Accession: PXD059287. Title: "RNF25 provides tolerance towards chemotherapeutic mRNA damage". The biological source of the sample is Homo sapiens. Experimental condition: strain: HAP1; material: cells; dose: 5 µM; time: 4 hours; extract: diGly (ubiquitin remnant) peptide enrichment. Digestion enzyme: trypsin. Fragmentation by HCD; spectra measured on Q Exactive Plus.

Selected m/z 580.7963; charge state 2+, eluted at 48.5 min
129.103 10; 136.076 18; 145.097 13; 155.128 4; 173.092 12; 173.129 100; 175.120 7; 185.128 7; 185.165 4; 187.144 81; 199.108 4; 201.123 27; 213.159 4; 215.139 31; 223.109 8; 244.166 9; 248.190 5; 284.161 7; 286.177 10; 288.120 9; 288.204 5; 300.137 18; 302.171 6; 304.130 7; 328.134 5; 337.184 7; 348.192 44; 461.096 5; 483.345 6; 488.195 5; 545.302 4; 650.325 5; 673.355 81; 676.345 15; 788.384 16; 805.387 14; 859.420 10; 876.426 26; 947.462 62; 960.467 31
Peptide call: SITADPLDYR(+10.01) (0.99)
PTMs: a heavy SILAC label on R10 | Monoisotopic mass: 1159.5749 Da | Error: +2.7 ppm | Bonds covered: 6 of 9 | Protein: Nuclear pore complex protein Nup98-Nup96 (NUP98, P52948) | Organism: Homo sapiens
Assigned peaks: {"Imm-Y": 136.076, "TA-CO internal": 145.097, "TA internal": 173.092, "a2": 173.129, "y1": 185.128, "IT-CO internal": 187.144, "b2": 201.123, "IT internal": 215.139, "b3-H2O": 284.161, "ITA internal": 286.177, "TAD internal": 288.120, "b3": 302.171, "y5++": 337.184, "y2": 348.192, "y5": 673.355, "y6": 788.384, "y7": 859.420, "y8": 960.467}